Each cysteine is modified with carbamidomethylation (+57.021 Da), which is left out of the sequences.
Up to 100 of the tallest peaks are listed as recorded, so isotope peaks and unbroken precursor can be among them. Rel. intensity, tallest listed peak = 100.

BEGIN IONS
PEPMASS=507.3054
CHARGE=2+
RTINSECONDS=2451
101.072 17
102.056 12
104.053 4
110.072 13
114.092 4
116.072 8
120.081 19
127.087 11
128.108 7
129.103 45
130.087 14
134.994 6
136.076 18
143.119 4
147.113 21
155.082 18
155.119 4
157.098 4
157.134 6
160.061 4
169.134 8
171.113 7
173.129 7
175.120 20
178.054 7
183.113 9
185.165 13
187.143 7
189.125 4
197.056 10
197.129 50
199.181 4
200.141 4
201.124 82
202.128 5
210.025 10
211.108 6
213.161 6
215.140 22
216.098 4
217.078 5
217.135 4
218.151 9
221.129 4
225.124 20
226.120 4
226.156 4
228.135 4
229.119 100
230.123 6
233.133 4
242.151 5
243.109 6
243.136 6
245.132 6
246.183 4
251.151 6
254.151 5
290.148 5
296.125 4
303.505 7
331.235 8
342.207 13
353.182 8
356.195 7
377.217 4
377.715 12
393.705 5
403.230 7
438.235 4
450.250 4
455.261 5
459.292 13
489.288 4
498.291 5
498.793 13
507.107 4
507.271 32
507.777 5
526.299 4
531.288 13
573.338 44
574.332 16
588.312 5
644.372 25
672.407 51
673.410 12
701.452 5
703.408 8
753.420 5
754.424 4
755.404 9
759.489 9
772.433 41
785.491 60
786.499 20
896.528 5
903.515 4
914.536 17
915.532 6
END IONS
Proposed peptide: unassigned

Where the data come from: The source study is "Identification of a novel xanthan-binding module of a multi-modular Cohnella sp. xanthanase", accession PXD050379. Material from Cohnella sp. was analysed. Sample details: strain: 56 VKM B-36720; genome: JAZDQE000000000; material: culture supernatant (secretome); extract: in-gel tryptic digest. Digestion: trypsin. Instrument: Q Exactive HF, HCD.